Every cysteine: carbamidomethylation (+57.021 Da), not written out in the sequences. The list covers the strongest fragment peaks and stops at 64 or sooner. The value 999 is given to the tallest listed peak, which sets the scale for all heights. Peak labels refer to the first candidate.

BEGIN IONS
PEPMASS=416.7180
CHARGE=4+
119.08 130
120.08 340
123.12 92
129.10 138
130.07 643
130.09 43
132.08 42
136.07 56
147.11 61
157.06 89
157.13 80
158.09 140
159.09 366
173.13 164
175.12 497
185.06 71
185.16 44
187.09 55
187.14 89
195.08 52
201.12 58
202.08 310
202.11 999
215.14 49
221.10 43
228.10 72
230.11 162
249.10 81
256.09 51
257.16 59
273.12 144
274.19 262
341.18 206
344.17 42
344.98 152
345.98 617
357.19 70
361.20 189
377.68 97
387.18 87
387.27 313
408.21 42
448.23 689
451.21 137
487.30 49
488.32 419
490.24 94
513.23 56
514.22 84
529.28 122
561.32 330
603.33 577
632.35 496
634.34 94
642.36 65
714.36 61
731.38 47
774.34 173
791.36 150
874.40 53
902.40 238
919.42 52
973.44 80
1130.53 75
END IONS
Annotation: y1-NH3+ at 158.09, W immonium at 159.09, y1+ at 175.12, b2-NH3+ at 249.10, y2-NH3+ at 257.16, y2+ at 274.19, b6-H2O++ at 387.18, y3+ at 387.27, b7-H2O++ at 451.21, y4+ at 488.32, b4-H2O+ at 513.23, b4-NH3+ at 514.22, b6-NH3+ at 774.34, b6+ at 791.36, b7-NH3+ at 902.40, b7+ at 919.42, b8-NH3+ at 973.44
Hits:
- QHQHLM[Oxidation]QAWTIVR | 99%
Modifications: oxidation on M6; Bond coverage: 6 of 12; Protein: Arginine--tRNA ligase (argS, A0ABD0BUD5); Position in protein: 341-353; Observed mass: 1662.843 Da; Order taken from the database: Q1-M6, A8-W9

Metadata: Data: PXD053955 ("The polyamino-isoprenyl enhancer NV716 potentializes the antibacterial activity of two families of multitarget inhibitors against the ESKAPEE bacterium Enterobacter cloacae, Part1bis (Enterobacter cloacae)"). Sampled organism(s): Enterobacter cloacae. Sample conditions: strain: ATCC 23355; material: cell lysate; extract: streptavidin enrichment of click-labelled proteins. The digestion used trypsin. Instrument for these spectra: Q Exactive Plus. The peak lists were processed by MaxQuant, which moves fragments of known charge to their 1+ m/z.